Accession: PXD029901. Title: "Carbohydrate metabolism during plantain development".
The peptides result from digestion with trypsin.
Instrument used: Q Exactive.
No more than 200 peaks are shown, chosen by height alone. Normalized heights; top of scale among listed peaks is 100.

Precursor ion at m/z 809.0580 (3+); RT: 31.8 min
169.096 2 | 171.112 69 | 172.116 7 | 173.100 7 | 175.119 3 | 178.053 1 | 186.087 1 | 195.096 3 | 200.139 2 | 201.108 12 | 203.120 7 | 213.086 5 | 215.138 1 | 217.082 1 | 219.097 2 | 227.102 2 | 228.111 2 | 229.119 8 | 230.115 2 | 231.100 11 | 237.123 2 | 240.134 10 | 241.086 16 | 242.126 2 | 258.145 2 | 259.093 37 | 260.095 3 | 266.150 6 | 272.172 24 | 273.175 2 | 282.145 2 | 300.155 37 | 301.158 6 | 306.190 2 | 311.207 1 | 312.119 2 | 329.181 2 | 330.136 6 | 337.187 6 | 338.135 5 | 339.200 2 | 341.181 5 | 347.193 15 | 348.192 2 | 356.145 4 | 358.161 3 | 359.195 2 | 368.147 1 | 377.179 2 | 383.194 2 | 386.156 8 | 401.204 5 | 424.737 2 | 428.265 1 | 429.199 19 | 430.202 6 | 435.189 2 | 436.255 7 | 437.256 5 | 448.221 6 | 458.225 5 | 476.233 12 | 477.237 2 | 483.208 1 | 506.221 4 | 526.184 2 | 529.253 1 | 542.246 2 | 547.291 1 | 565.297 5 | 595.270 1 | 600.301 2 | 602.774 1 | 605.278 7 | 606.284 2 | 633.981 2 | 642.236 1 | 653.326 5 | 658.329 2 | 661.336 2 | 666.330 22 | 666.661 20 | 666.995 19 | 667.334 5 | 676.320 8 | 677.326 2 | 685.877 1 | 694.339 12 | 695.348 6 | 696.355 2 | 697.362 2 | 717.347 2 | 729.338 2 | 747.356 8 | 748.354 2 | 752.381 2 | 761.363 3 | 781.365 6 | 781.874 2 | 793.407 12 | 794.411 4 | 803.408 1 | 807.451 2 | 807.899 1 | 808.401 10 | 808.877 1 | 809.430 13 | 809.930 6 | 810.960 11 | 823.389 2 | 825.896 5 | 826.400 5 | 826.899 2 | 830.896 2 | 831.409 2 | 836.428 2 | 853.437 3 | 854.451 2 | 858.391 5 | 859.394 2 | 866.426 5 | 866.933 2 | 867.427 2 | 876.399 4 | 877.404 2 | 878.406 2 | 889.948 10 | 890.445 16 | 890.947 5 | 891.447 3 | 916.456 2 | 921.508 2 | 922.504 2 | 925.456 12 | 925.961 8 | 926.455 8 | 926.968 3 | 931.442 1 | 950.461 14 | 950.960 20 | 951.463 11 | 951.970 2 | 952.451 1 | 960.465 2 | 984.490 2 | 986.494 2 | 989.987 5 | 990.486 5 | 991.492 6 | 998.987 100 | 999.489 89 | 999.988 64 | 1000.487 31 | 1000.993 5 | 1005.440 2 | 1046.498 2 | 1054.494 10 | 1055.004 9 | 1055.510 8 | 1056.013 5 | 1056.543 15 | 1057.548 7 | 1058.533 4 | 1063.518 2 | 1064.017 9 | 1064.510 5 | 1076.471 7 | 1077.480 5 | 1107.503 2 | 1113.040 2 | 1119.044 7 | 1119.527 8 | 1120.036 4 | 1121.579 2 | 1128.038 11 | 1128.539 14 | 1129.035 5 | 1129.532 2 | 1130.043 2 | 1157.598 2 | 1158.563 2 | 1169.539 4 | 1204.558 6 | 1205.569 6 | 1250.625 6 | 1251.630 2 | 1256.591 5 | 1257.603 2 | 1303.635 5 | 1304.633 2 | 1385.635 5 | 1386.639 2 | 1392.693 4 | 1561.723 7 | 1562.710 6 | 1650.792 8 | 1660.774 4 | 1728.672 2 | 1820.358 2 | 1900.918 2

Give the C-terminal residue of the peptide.
Glutamate, E.

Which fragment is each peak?
219.097 -> y2, 347.193 -> y3, 476.233 -> y4, 605.278 -> y5, 676.320 -> y6, 747.356 -> y7, 876.399 -> y8, 1005.440 -> y9, 1076.471 -> y10, 1204.558 -> y11, 1303.635 -> y12, 1561.723 -> y14, 781.365 -> y14(2+), 1660.774 -> y15, 830.896 -> y15(2+), 866.426 -> y16(2+), 950.461 -> y18(2+), 998.987 -> y19(2+), 1063.518 -> y20(2+), 1128.038 -> y21(2+), 171.112 -> b2, 300.155 -> b3, 429.199 -> b4, 694.339 -> b7, 329.181 -> y3-H2O, 458.225 -> y4-H2O, 729.338 -> y7-H2O, 858.391 -> y8-H2O, 989.987 -> y19-H2O(2+), 1054.494 -> y20-H2O(2+), 1119.044 -> y21-H2O(2+), 1119.527 -> y21-NH3(2+), 282.145 -> b3-H2O, 831.409 -> b16-NH3(2+), 401.204 -> a4, 169.096 -> internal-PA, 200.139 -> internal-KA, 227.102 -> internal-EP, 229.119 -> internal-VE, 240.134 -> internal-PAA, 258.145 -> internal-EK, 259.093 -> internal-EE, 266.150 -> internal-PPA, 337.187 -> internal-PPAA, 338.135 -> internal-EEP-H2O, 339.200 -> internal-PAAV, 356.145 -> internal-EEP, 358.161 -> internal-VEE, 436.255 -> internal-PPAAV, 565.297 -> internal-PPAAVE, 172.116 -> b2 isotope, 260.095 -> internal-EE isotope, 301.158 -> b3 isotope, 430.202 -> b4 isotope, 437.256 -> internal-PPAAV isotope, 477.237 -> y4 isotope, 606.284 -> y5 isotope, 677.326 -> y6 isotope, 695.348 -> b7 isotope, 696.355 -> b7 2nd isotope, 748.354 -> y7 isotope, 859.394 -> y8-H2O isotope, 866.933 -> y16(2+) isotope, 877.404 -> y8 isotope, 878.406 -> y8 2nd isotope, 950.960 -> y18(2+) isotope, 951.463 -> y18(2+) 2nd isotope, 951.970 -> y18(2+) 3rd isotope, 990.486 -> y19-H2O(2+) isotope, 999.489 -> y19(2+) isotope, 999.988 -> y19(2+) 2nd isotope, 1000.487 -> y19(2+) 3rd isotope, 1055.004 -> y20-H2O(2+) isotope, 1055.510 -> y20-H2O(2+) 2nd isotope, 1056.013 -> y20-H2O(2+) 3rd isotope, 1077.480 -> y10 isotope, 1120.036 -> y21-NH3(2+) isotope, 1128.539 -> y21(2+) isotope, 1129.035 -> y21(2+) 2nd isotope, 1129.532 -> y21(2+) 3rd isotope, 1205.569 -> y11 isotope, 1304.633 -> y12 isotope

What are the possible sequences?
AVEEPPAAVEEVKAEEAAEEKAE
Conf.: 99%
Next best: none

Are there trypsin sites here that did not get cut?
2 missed, following K13 and K21.

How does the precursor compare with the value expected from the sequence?
Referenced to the computed m/z of 809.0587, the error is -0.9 ppm.

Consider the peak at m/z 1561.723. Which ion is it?
The peak at m/z 1561.723 is the ion y14, which here means the last 14 residues (EEVKAEEAAEEKAE), charge 1+.

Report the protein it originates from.
(wild Malaysian banana) hypothetical protein (GSMUA_320040.1, A0A804KX66, Musa acuminata), residues 129 to 151.